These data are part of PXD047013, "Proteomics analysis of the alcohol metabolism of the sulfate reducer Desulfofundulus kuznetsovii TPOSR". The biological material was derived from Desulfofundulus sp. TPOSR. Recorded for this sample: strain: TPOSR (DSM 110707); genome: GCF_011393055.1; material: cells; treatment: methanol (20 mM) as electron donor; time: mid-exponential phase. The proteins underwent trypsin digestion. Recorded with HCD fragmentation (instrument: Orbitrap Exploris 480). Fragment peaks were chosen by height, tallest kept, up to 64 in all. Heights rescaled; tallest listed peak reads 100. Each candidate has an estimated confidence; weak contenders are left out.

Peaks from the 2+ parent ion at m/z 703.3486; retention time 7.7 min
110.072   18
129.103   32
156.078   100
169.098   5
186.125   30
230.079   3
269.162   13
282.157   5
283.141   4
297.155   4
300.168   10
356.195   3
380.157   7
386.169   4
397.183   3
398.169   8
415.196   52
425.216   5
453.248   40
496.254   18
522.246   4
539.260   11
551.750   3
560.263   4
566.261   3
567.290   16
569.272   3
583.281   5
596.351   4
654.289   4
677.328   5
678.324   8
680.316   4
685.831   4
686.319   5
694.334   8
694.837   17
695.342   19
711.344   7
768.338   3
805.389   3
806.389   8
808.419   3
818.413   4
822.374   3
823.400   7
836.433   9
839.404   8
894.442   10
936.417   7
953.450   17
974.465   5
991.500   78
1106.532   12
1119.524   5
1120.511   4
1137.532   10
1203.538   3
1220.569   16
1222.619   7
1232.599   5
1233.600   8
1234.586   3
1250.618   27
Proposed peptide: GKNDPAQQNPSIH
Probability: 99%
Mods: none; Calculated monoisotopic mass: 1404.6746 Da; Mass error: +5.7 ppm; Intensity explained: 85%; Cleavages seen: 11 of 12; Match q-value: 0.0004; Specificity: one end was not made by the enzyme
Peak annotations:
| m/z | ion |
|---|---|
| 110.072 | immonium H |
| 156.078 | y1 |
| 169.098 | b2-NH3 |
| 186.125 | b2 |
| 230.079 | int(ND) |
| 269.162 | y2 |
| 282.157 | b3-H2O |
| 283.141 | b3-NH3 |
| 297.155 | int(PAQ) |
| 300.168 | b3 |
| 356.195 | y3 |
| 397.183 | b4-H2O |
| 398.169 | b4-NH3 |
| 415.196 | b4 |
| 425.216 | int(PAQQ) |
| 453.248 | y4 |
| 496.254 | y9++ |
| 539.260 | int(PAQQN) |
| 560.263 | b11-H2O++ |
| 566.261 | b6-NH3 |
| 567.290 | y5 |
| 569.272 | b11++ |
| 583.281 | b6 |
| 678.324 | y6-NH3 |
| 694.837 | prec-NH3++ |
| 695.342 | prec-NH3++ isotope |
| 711.344 | b7 |
| 806.389 | y7-NH3 |
| 822.374 | b8-NH3 |
| 839.404 | b8 |
| 894.442 | y8 |
| 936.417 | b9-NH3 |
| 953.450 | b9 |
| 974.465 | y9-NH3 |
| 991.500 | y9 |
| 1106.532 | y10 |
| 1119.524 | b11-H2O |
| 1120.511 | b11-NH3 |
| 1137.532 | b11 |
| 1203.538 | y11-NH3 |
| 1220.569 | y11 |
| 1222.619 | a12 |
| 1232.599 | b12-H2O |
| 1233.600 | b12-NH3 |
| 1250.618 | b12 |